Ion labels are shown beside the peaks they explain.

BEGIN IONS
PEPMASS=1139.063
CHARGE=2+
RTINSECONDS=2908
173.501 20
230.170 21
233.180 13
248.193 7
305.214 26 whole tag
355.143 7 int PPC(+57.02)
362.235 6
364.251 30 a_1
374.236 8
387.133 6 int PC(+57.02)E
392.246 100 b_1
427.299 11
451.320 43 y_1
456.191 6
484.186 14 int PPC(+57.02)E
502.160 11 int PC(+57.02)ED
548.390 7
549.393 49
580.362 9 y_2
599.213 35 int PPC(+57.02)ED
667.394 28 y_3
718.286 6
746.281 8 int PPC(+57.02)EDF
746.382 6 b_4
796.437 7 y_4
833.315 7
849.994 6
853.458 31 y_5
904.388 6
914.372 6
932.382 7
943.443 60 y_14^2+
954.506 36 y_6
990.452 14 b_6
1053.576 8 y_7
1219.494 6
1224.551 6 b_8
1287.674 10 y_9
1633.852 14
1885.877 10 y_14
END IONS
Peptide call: (+304.21)-SPPC(+57.02)EDFSVTGESEK(+304.21)
Estimated probability: 0.99
Chemical formula: C85[13C]14H155N19[15N]4O35S
Bond coverage: 10 of 14

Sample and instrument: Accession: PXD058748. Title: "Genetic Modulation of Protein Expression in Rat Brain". organism=Rattus norvegicus. Sample details: material: whole brain. Proteolysis was carried out with trypsin. MS2 spectra: HCD, acquired on Orbitrap Fusion.